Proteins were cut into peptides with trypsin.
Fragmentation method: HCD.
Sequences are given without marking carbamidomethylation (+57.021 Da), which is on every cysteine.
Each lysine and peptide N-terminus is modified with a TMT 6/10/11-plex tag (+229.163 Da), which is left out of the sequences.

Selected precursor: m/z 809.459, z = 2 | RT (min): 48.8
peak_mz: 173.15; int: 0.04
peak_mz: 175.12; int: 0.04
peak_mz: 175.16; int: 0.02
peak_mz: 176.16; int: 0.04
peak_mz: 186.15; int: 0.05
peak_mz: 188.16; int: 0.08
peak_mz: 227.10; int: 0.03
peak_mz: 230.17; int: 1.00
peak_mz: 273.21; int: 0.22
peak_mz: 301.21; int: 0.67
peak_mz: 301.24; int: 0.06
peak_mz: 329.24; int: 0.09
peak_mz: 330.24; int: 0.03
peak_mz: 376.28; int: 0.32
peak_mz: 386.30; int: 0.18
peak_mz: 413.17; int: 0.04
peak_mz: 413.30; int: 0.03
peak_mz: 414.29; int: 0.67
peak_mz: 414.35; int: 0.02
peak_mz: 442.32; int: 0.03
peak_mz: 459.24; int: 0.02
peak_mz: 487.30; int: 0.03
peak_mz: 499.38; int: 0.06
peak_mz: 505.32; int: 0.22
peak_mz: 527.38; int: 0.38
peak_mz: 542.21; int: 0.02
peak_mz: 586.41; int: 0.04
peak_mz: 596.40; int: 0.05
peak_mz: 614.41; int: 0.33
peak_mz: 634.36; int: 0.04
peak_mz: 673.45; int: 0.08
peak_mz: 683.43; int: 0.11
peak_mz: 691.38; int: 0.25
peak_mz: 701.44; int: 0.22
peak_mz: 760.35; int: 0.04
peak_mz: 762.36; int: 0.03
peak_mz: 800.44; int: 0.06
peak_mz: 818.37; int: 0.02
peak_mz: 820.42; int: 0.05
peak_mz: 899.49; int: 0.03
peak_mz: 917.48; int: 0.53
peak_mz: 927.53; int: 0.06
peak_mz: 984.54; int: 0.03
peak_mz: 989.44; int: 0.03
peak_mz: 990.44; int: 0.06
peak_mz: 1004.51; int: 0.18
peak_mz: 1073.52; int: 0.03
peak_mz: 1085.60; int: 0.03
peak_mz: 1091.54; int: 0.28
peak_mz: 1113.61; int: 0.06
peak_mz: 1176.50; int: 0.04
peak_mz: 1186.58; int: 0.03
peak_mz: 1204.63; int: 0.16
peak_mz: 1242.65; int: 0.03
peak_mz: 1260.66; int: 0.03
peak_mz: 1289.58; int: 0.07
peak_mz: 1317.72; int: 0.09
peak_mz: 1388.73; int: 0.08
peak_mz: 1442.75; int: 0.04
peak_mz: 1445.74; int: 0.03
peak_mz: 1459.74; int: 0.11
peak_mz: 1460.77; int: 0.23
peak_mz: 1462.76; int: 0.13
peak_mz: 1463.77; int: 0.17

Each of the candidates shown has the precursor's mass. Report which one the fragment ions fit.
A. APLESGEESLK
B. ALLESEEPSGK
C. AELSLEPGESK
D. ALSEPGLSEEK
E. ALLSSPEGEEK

Select E (ALLSSPEGEEK).

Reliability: confident
Fragment annotation: {"int(PE)": 227.10, "tag ion": 230.17, "a1": 273.21, "b1": 301.21, "y1": 376.28, "a2": 386.30, "int(PEGE)": 413.17, "b2": 414.29, "y6++": 459.24, "y2-H2O": 487.30, "a3": 499.38, "y2": 505.32, "b3": 527.38, "int(PEGEE)": 542.21, "a4": 586.41, "b4-H2O": 596.40, "b4": 614.41, "y3": 634.36, "a5": 673.45, "b5-H2O": 683.43, "y4": 691.38, "b5": 701.44, "y5": 820.42, "y6": 917.48, "b7": 927.53, "y7": 1004.51, "y8-H2O": 1073.52, "a9": 1085.60, "y8": 1091.54, "b9": 1113.61, "y9": 1204.63, "b10": 1242.65, "y10": 1317.72}